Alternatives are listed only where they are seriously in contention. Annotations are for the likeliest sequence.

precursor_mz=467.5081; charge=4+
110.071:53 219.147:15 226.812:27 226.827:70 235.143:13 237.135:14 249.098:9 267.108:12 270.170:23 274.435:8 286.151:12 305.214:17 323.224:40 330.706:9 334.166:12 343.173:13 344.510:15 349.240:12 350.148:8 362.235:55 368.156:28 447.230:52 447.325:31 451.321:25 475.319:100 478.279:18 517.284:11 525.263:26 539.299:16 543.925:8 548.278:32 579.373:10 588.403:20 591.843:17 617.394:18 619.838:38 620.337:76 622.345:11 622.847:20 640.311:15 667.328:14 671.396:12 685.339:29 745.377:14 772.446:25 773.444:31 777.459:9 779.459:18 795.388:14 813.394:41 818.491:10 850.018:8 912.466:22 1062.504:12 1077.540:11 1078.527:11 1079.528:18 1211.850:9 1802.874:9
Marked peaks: 447.230 -> y4; 548.278 -> y5 +T; 685.339 -> y6 +H; 343.173 -> y6++; 813.394 -> y7 +Q; 912.466 -> y8 +V; 525.263 -> y9++ +H; 640.311 -> y11++ +TE; 362.235 -> b1 +[TMTpro]-G; 475.319 -> b2 +L; 588.403 -> b3 +I; 818.491 -> b5 +TE; 478.279 -> b6++ +H; 591.843 -> b8++ +VQ; 286.151 -> y2-NH3; 667.328 -> y6-H2O; 334.166 -> y6-H2O++; 795.388 -> y7-H2O; 447.325 -> a2; 237.135 -> int. HV; 249.098 -> int. EH-H2O; 267.108 -> int. EH; 350.148 -> int. TEH-H2O; 368.156 -> int. TEH; 110.071 -> imm H; 305.214 -> intact tag
Rank 1: [TMTpro]-GLITEHVQHTGSQR, probability 0.99
Elemental formula: C73[13C]7H132N24[15N]2O25
Bond coverage: 9 of 13
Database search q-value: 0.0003
Precursor neutral mass: 1866.003 Da
Stretches of unproven order: T4-E5, G11-R14

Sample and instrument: Proteolysis: trypsin. The experiment used Orbitrap Fusion Lumos as its mass spectrometer.